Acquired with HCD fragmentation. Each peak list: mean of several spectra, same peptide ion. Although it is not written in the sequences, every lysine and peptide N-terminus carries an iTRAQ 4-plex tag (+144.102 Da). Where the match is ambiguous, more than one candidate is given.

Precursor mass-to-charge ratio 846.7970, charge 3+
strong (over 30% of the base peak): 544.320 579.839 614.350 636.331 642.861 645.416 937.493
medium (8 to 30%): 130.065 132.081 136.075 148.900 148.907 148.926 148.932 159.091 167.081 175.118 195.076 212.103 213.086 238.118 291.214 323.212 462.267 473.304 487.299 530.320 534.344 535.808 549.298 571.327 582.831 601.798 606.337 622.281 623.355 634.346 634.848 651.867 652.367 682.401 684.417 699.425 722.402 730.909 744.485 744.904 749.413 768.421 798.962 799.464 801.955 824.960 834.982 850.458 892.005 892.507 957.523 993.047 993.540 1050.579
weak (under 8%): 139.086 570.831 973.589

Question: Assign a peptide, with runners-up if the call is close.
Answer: IKDVTQNASGWISTISSTVSR - 0.99

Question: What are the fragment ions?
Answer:
- 544.320: b7²⁺
- 937.493: y9
- 579.839: b8²⁺
- 642.861: b10-H2O²⁺
- 636.331: y6
- 645.416: b3
- 614.350: b9-H2O²⁺
- 652.367: b10²⁺ 13C
- 850.458: y8
- 323.212: b3²⁺
- 651.867: b10²⁺
- 623.355: b9²⁺
- 487.299: b6²⁺
- 749.413: y7
- 1050.579: y10
- 549.298: y5
- 535.808: b7-NH3²⁺
- 744.485: b4
- 159.091: W immonium
- 744.904: b11²⁺
- 462.267: y4
- 571.327: b8-NH3²⁺
- 175.118: y1
- 570.831: b8-H2O²⁺
- 973.589: b6

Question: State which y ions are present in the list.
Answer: y1, y4, y5, y6, y7, y8, y9 and y10.

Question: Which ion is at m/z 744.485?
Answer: The peak at m/z 744.485 is the ion b4, which here means the first 4 residues (IKDV), charge 1+.

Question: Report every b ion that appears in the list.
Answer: b3, b4, b6, b7, b8, b9, b10 and b11.